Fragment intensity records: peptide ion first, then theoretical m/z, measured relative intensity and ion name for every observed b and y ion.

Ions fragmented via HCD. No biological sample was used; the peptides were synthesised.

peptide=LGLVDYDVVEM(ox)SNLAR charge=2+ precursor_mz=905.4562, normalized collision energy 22
m/z: 171.11 | i: 30 | ann: b2
m/z: 175.12 | i: 180 | ann: y1
m/z: 246.16 | i: 260 | ann: y2
m/z: 284.20 | i: 490 | ann: b3
m/z: 359.24 | i: 110 | ann: y3
m/z: 383.27 | i: 360 | ann: b4
m/z: 473.28 | i: 130 | ann: y4
m/z: 498.29 | i: 360 | ann: b5
m/z: 560.32 | i: 280 | ann: y5
m/z: 656.81 | i: 30 | ann: y11++
m/z: 661.36 | i: 250 | ann: b6
m/z: 707.35 | i: 320 | ann: y6
m/z: 714.33 | i: 20 | ann: y12++
m/z: 763.86 | i: 230 | ann: y13++
m/z: 776.38 | i: 360 | ann: b7
m/z: 820.40 | i: 120 | ann: y14++
m/z: 836.39 | i: 949 | ann: y7
m/z: 848.91 | i: 70 | ann: y15++
m/z: 875.45 | i: 440 | ann: b8
m/z: 935.46 | i: 999 | ann: y8
m/z: 974.52 | i: 300 | ann: b9
m/z: 1034.53 | i: 370 | ann: y9
m/z: 1103.56 | i: 100 | ann: b10
m/z: 1149.56 | i: 629 | ann: y10
m/z: 1250.60 | i: 80 | ann: b11
m/z: 1312.62 | i: 410 | ann: y11
m/z: 1337.63 | i: 40 | ann: b12
m/z: 1427.65 | i: 839 | ann: y12
m/z: 1451.67 | i: 30 | ann: b13
m/z: 1526.72 | i: 130 | ann: y13
m/z: 1564.76 | i: 100 | ann: b14
m/z: 1635.79 | i: 70 | ann: b15

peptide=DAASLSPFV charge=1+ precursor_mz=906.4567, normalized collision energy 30
m/z: 187.07 | i: 150 | ann: b2
m/z: 258.11 | i: 160 | ann: b3
m/z: 265.15 | i: 330 | ann: y2
m/z: 345.14 | i: 180 | ann: b4
m/z: 362.21 | i: 999 | ann: y3
m/z: 449.24 | i: 300 | ann: y4
m/z: 458.22 | i: 120 | ann: b5
m/z: 545.26 | i: 210 | ann: b6

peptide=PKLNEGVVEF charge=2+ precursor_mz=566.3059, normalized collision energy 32
m/z: 166.09 | i: 911 | ann: y1
m/z: 226.15 | i: 190 | ann: b2
m/z: 295.13 | i: 114 | ann: y2
m/z: 320.18 | i: 25 | ann: b6++
m/z: 339.24 | i: 63 | ann: b3
m/z: 369.71 | i: 76 | ann: b7++
m/z: 394.20 | i: 38 | ann: y3
m/z: 419.25 | i: 25 | ann: b8++
m/z: 453.28 | i: 63 | ann: b4
m/z: 483.77 | i: 25 | ann: b9++
m/z: 582.32 | i: 139 | ann: b5
m/z: 639.35 | i: 164 | ann: b6
m/z: 738.41 | i: 999 | ann: b7
m/z: 837.48 | i: 619 | ann: b8
m/z: 966.53 | i: 253 | ann: b9

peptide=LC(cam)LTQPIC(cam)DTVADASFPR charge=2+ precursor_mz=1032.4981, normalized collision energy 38
m/z: 175.12 | i: 70 | ann: y1
m/z: 272.17 | i: 200 | ann: y2
m/z: 274.12 | i: 999 | ann: b2
m/z: 387.21 | i: 170 | ann: b3
m/z: 419.24 | i: 60 | ann: y3
m/z: 488.25 | i: 90 | ann: b4
m/z: 506.27 | i: 80 | ann: y4
m/z: 577.31 | i: 819 | ann: y5
m/z: 692.34 | i: 110 | ann: y6
m/z: 763.37 | i: 190 | ann: y7
m/z: 862.44 | i: 90 | ann: y8
m/z: 963.49 | i: 360 | ann: y9
m/z: 1078.52 | i: 150 | ann: y10
m/z: 1238.55 | i: 240 | ann: y11
m/z: 1351.63 | i: 90 | ann: y12
m/z: 1448.68 | i: 759 | ann: y13

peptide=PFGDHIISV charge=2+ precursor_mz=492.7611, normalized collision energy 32
m/z: 118.09 | i: 100 | ann: y1
m/z: 205.12 | i: 320 | ann: y2
m/z: 245.13 | i: 40 | ann: b2
m/z: 277.62 | i: 260 | ann: b5++
m/z: 334.16 | i: 260 | ann: b6++
m/z: 390.71 | i: 60 | ann: b7++
m/z: 417.18 | i: 50 | ann: b4
m/z: 434.22 | i: 60 | ann: b8++
m/z: 554.24 | i: 999 | ann: b5
m/z: 667.32 | i: 450 | ann: b6
m/z: 740.39 | i: 30 | ann: y7
m/z: 780.40 | i: 90 | ann: b7
m/z: 867.44 | i: 20 | ann: b8
m/z: 887.46 | i: 60 | ann: y8

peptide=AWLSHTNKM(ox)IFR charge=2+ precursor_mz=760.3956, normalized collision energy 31
m/z: 175.12 | i: 220 | ann: y1
m/z: 258.12 | i: 999 | ann: b2
m/z: 322.19 | i: 80 | ann: y2
m/z: 371.21 | i: 150 | ann: b3
m/z: 435.27 | i: 60 | ann: y3
m/z: 458.24 | i: 60 | ann: b4
m/z: 463.25 | i: 30 | ann: y7++
m/z: 531.78 | i: 310 | ann: y8++
m/z: 575.30 | i: 460 | ann: y9++
m/z: 582.31 | i: 90 | ann: y4
m/z: 595.30 | i: 80 | ann: b5
m/z: 631.84 | i: 420 | ann: y10++
m/z: 710.40 | i: 90 | ann: y5
m/z: 724.88 | i: 130 | ann: y11++
m/z: 810.39 | i: 20 | ann: b7
m/z: 824.44 | i: 150 | ann: y6
m/z: 925.49 | i: 380 | ann: y7
m/z: 938.48 | i: 30 | ann: b8
m/z: 1062.55 | i: 220 | ann: y8
m/z: 1149.58 | i: 400 | ann: y9
m/z: 1262.67 | i: 110 | ann: y10
m/z: 1345.67 | i: 40 | ann: b11

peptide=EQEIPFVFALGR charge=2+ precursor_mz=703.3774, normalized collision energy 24
m/z: 232.14 | i: 20 | ann: y2
m/z: 258.11 | i: 60 | ann: b2
m/z: 387.15 | i: 170 | ann: b3
m/z: 416.26 | i: 30 | ann: y4
m/z: 453.76 | i: 100 | ann: y8++
m/z: 500.24 | i: 70 | ann: b4
m/z: 510.31 | i: 20 | ann: y9++
m/z: 563.33 | i: 60 | ann: y5
m/z: 662.40 | i: 30 | ann: y6
m/z: 809.47 | i: 20 | ann: y7
m/z: 906.52 | i: 999 | ann: y8
m/z: 1019.60 | i: 50 | ann: y9
m/z: 1148.65 | i: 90 | ann: y10

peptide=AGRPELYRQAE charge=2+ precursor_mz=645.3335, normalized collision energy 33
m/z: 129.07 | i: 110 | ann: b2
m/z: 148.06 | i: 90 | ann: y1
m/z: 219.10 | i: 130 | ann: y2
m/z: 285.17 | i: 659 | ann: b3
m/z: 347.16 | i: 80 | ann: y3
m/z: 472.26 | i: 410 | ann: b8++
m/z: 503.26 | i: 310 | ann: y4
m/z: 511.26 | i: 160 | ann: b5
m/z: 536.29 | i: 130 | ann: b9++
m/z: 571.81 | i: 190 | ann: b10++
m/z: 581.30 | i: 280 | ann: y9++
m/z: 624.35 | i: 190 | ann: b6
m/z: 666.32 | i: 150 | ann: y5
m/z: 779.40 | i: 180 | ann: y6
m/z: 787.41 | i: 200 | ann: b7
m/z: 908.45 | i: 80 | ann: y7
m/z: 1005.50 | i: 999 | ann: y8

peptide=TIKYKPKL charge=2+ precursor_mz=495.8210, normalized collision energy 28
m/z: 132.10 | i: 20 | ann: y1
m/z: 215.14 | i: 220 | ann: b2
m/z: 260.20 | i: 40 | ann: y2
m/z: 343.23 | i: 30 | ann: b3
m/z: 357.25 | i: 240 | ann: y3
m/z: 388.76 | i: 629 | ann: y6++
m/z: 430.27 | i: 300 | ann: b7++
m/z: 445.30 | i: 140 | ann: y7++
m/z: 485.34 | i: 110 | ann: y4
m/z: 506.30 | i: 60 | ann: b4
m/z: 634.39 | i: 40 | ann: b5
m/z: 648.41 | i: 380 | ann: y5
m/z: 776.50 | i: 999 | ann: y6
m/z: 889.59 | i: 10 | ann: y7

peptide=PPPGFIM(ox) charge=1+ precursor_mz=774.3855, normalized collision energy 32
m/z: 166.05 | i: 104 | ann: y1
m/z: 195.11 | i: 156 | ann: b2
m/z: 279.14 | i: 104 | ann: y2
m/z: 349.19 | i: 78 | ann: b4
m/z: 496.26 | i: 221 | ann: b5
m/z: 580.28 | i: 389 | ann: y5
m/z: 609.34 | i: 272 | ann: b6
m/z: 677.33 | i: 999 | ann: y6

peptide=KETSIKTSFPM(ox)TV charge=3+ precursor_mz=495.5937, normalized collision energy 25
m/z: 118.09 | i: 340 | ann: y1
m/z: 219.13 | i: 772 | ann: y2
m/z: 359.19 | i: 23 | ann: b3
m/z: 394.73 | i: 23 | ann: b7++
m/z: 438.25 | i: 23 | ann: b8++
m/z: 446.22 | i: 68 | ann: b4
m/z: 463.22 | i: 159 | ann: y4
m/z: 511.78 | i: 726 | ann: b9++
m/z: 559.31 | i: 272 | ann: b5
m/z: 560.31 | i: 227 | ann: b10++
m/z: 633.82 | i: 999 | ann: b11++
m/z: 684.35 | i: 545 | ann: b12++
m/z: 687.40 | i: 45 | ann: b6
m/z: 1022.55 | i: 45 | ann: b9

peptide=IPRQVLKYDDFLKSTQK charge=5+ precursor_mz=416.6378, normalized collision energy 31
m/z: 147.11 | i: 666 | ann: y1
m/z: 211.14 | i: 75 | ann: b2
m/z: 275.17 | i: 172 | ann: y2
m/z: 296.18 | i: 118 | ann: y5++
m/z: 297.69 | i: 43 | ann: b5++
m/z: 352.72 | i: 86 | ann: y6++
m/z: 361.19 | i: 21 | ann: y9+++
m/z: 376.22 | i: 140 | ann: y3
m/z: 418.28 | i: 21 | ann: b7++
m/z: 426.25 | i: 344 | ann: y7++
m/z: 458.24 | i: 54 | ann: y11+++
m/z: 463.25 | i: 902 | ann: y4
m/z: 483.77 | i: 172 | ann: y8++
m/z: 495.30 | i: 21 | ann: b4
m/z: 541.28 | i: 193 | ann: y9++
m/z: 557.32 | i: 75 | ann: b9++
m/z: 591.35 | i: 709 | ann: y5
m/z: 594.37 | i: 999 | ann: b5
m/z: 614.84 | i: 118 | ann: b10++
m/z: 622.81 | i: 462 | ann: y10++
m/z: 686.86 | i: 258 | ann: y11++
m/z: 688.37 | i: 258 | ann: b11++
m/z: 704.43 | i: 161 | ann: y6
m/z: 707.46 | i: 32 | ann: b6
m/z: 743.40 | i: 32 | ann: y12++
m/z: 851.50 | i: 54 | ann: y7
m/z: 966.53 | i: 43 | ann: y8
m/z: 1081.55 | i: 54 | ann: y9
m/z: 1244.62 | i: 32 | ann: y10